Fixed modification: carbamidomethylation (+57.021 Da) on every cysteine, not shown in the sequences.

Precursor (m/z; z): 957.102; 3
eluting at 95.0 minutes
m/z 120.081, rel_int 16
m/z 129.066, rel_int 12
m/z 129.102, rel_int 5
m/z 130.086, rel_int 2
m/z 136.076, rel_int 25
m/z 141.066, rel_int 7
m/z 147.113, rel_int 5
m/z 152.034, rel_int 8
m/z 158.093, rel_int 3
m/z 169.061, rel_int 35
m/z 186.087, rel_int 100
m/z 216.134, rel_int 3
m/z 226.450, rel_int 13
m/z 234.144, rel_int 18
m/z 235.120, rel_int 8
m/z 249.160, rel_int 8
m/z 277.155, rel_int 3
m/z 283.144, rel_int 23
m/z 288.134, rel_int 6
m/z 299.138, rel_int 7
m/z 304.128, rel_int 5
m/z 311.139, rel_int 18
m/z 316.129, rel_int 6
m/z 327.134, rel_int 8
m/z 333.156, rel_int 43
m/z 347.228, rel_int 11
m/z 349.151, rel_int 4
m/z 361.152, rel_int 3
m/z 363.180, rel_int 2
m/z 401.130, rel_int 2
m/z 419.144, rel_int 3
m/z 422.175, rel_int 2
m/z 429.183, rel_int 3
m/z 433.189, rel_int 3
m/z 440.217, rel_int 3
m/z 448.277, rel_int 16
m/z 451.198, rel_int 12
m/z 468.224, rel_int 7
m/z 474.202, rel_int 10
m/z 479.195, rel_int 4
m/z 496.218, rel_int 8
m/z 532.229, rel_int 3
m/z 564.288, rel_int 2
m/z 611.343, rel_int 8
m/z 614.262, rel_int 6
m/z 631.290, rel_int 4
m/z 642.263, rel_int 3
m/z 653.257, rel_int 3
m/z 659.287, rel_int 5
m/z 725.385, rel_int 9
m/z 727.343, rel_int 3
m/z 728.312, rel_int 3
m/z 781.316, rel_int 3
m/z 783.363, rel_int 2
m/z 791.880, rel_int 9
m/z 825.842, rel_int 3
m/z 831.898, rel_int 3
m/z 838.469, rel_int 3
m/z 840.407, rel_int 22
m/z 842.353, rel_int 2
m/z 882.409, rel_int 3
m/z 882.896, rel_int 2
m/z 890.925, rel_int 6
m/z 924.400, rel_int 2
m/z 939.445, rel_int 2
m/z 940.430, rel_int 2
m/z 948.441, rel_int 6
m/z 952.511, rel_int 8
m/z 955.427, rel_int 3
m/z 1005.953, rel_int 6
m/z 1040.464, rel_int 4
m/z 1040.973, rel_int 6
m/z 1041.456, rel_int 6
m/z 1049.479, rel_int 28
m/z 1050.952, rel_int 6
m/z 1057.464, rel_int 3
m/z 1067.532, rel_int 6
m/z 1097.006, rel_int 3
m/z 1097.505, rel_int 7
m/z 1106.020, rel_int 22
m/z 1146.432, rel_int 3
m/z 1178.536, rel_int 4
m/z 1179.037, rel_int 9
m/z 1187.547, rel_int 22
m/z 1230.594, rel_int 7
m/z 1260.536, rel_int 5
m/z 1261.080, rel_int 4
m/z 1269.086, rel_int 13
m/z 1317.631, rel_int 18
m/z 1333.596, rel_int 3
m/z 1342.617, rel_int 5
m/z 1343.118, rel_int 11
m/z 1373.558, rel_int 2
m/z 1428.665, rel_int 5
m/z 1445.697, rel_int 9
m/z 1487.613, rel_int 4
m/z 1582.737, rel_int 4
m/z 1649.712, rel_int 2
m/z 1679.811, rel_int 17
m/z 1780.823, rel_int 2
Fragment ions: {"y1 +K": 147.113, "y2 +S": 234.144, "y3 +L": 347.228, "y4 +T": 448.277, "y5 +Y": 611.343, "y6 +N": 725.385, "y7 +L": 838.469, "y8 +N": 952.511, "y9 +D": 1067.532, "y10 +Y": 1230.594, "y11 +S": 1317.631, "y12 +Q": 1445.697, "y13 +H": 1582.737, "y13²⁺": 791.880, "y14 +P": 1679.811, "y14²⁺": 840.407, "y15 +T": 1780.823, "y15²⁺": 890.925, "y16²⁺ +D": 948.441, "y17²⁺ +D": 1005.953, "y18²⁺ +S": 1049.479, "y19²⁺ +I": 1106.020, "y20²⁺ +Y": 1187.547, "y21²⁺ +Y": 1269.086, "y22²⁺ +F": 1342.617, "b2 +GQ": 186.087, "b3 +F": 333.156, "b4 +Y": 496.218, "b5 +Y": 659.287, "y1-H2O": 129.102, "y1-NH3": 130.086, "y2-H2O": 216.134, "y12-NH3": 1428.665, "y13-NH3²⁺": 783.363, "y14-NH3²⁺": 831.898, "y15-NH3²⁺": 882.409, "y16-H2O²⁺": 939.445, "y18-H2O²⁺": 1040.464, "y18-NH3²⁺": 1040.973, "y19-H2O²⁺": 1097.006, "y19-NH3²⁺": 1097.505, "y20-H2O²⁺": 1178.536, "y20-NH3²⁺": 1179.037, "y22-H2O²⁺": 1333.596, "b2-NH3": 169.061, "b3-NH3": 316.129, "b4-NH3": 479.195, "b5-NH3": 642.263, "a2": 158.093, "a4": 468.224, "a5": 631.290, "int. PH": 235.120, "int. YI-CO": 249.160, "int. YI": 277.155, "int. FY-CO": 283.144, "int. YY-CO": 299.138, "int. FY": 311.139, "int. YY": 327.134, "int. PHQ": 363.180, "int. SDDT": 419.144, "int. YYI": 440.217, "int. FYY": 474.202, "imm F": 120.081, "imm Y": 136.076, "y22²⁺ 13C": 1343.118}
Proposed sequence: GQFYYISDDTPHQSYDNLNYTLSK
Confidence in the match: confident
Modified residues: none | Theoretical neutral mass: 2868.2879 Da | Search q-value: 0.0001 | Protein's organism: Homo sapiens

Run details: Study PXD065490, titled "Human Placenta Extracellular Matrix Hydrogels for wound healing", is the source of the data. Species of origin: Homo sapiens. Sample conditions: material: decellularized placental extracellular matrix. Digested with trypsin. The instrument in this experiment was Orbitrap Exploris 480.